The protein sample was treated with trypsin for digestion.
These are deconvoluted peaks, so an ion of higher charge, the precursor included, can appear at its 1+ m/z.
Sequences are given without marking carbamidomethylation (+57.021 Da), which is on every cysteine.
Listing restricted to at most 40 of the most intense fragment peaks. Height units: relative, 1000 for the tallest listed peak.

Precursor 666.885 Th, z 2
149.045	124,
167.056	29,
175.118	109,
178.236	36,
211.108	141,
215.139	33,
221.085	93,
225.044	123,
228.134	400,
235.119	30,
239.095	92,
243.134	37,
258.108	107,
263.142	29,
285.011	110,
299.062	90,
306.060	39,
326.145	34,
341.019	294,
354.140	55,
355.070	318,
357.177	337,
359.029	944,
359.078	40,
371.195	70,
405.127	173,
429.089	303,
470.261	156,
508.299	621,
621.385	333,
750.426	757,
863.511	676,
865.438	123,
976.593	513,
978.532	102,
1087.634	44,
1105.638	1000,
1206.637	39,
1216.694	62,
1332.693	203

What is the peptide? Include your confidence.
VQELIEIPHVR
Conf.: 99%

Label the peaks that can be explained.
1105.638  y(9)
750.426  y(6)
863.511  y(7)
508.299  y(4)
976.593  y(8)
228.134  b(2)
357.177  b(3)
621.385  y(5)
470.261  b(4)
211.108  b(2)-NH3
175.118  y(1)
258.108  int(QE)
371.195  int(QEL)
1087.634  y(9)-H2O
243.134  int(EL)
215.139  int(EL-CO)
235.119  int(PH)

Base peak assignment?
The ion observed at m/z 1105.638 is y(9). It represents the last 9 residues (ELIEIPHVR), charge 1+.

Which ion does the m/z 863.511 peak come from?
For m/z 863.511, the assignment is y(7): the last 7 residues (IEIPHVR), charge 1+.

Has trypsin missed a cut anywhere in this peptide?
It has none.

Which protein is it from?
NIF3-like protein 1 (LOC113504423, A0A7E5WP16, Trichoplusia ni), residues 272 to 282.